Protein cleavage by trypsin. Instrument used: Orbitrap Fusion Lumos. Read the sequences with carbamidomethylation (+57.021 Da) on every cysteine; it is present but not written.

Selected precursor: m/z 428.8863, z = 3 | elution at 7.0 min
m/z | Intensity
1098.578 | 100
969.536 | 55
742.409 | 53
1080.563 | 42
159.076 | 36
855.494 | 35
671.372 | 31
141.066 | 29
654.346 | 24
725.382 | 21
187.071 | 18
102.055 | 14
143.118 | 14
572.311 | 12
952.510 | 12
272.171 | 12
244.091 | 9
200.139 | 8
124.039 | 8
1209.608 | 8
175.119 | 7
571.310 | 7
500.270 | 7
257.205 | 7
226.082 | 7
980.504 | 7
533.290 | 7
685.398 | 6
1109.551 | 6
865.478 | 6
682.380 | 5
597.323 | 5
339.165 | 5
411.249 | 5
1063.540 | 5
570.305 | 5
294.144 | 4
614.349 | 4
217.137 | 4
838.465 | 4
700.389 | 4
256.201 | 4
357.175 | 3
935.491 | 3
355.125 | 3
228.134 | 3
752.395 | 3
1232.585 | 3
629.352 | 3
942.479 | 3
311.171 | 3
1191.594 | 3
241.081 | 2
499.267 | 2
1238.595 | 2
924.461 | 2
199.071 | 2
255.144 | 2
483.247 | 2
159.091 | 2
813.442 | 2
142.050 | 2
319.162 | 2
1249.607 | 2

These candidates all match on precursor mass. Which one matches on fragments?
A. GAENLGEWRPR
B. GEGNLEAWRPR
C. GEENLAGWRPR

Candidate C: GEENLAGWRPR. Tally of matched b and y ions: 3 for A, 7 for B and 9 for C.

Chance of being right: 0.99
Fragment assignments: {"102.06": "immonium E", "159.08": "a_2", "159.09": "immonium W", "175.12": "y_1", "187.07": "b_2", "200.14": "internal NL-CO", "226.08": "internal EN-H2O", "228.13": "internal NL", "244.09": "internal EN", "255.14": "y_2-NH3", "272.17": "y_2", "339.17": "internal ENL-H2O", "357.18": "internal ENL", "411.25": "y_3-NH3", "597.32": "y_4-NH3", "614.35": "y_4", "654.35": "y_5-NH3", "671.37": "y_5", "725.38": "y_6-NH3", "742.41": "y_6", "838.47": "y_7-NH3", "855.49": "y_7", "952.51": "y_8-NH3", "969.54": "y_8", "1080.56": "y_9-H2O", "1098.58": "y_9", "1209.61": "y_10-H2O"}